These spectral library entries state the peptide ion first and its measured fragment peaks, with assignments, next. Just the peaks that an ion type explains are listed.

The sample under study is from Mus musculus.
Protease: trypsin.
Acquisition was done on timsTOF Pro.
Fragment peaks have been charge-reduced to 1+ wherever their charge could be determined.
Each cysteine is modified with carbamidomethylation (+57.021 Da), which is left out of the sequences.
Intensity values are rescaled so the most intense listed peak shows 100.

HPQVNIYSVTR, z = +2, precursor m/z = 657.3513
'235.119','2' [b2]
'325.186','2' [internal PQV]
'345.168','3' [b3-H2O]
'462.267','1' [y4]
'470.234','1' [b8²⁺]
'625.332','5' [y5]
'852.458','6' [y7]
'951.524','9' [y8]
'1061.566','2' [y9-H2O]
'1159.604','3' [y10-NH3]
'1176.636','31' [y10]
'1313.693','100' [parent]
P(correct): 0.99